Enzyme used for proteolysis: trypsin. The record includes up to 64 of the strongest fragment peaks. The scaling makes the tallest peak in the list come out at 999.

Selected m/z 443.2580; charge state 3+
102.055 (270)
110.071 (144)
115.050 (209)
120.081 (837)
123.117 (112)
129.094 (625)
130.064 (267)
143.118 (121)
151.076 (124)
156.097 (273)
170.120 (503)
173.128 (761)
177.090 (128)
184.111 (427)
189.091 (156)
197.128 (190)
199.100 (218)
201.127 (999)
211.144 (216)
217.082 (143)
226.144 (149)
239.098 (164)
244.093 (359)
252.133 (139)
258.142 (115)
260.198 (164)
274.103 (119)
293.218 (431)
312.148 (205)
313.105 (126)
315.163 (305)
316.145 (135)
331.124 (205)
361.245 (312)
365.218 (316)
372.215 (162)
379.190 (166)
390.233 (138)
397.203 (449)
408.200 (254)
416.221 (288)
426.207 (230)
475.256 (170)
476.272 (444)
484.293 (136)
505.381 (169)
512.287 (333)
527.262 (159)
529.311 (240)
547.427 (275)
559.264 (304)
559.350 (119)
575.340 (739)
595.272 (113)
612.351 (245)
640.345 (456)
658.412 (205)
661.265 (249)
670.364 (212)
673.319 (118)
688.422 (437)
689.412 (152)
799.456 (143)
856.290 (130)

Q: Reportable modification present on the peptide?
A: No.

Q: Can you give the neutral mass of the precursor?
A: M = (m/z − 1.00728) × 3 = 1326.752 Da.

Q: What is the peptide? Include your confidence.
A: LPPGFQIVDTLK (99%)

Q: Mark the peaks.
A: [(260.198, "y2"), (361.245, "y3"), (476.272, "y4"), (575.340, "y5"), (688.422, "y6"), (211.144, "b2"), (365.218, "b4"), (512.287, "b5"), (640.345, "b6"), (799.456, "y7-17"), (484.293, "a5"), (612.351, "a6"), (252.133, "internal PPG"), (527.262, "internal PPGFQ"), (120.081, "imm F")]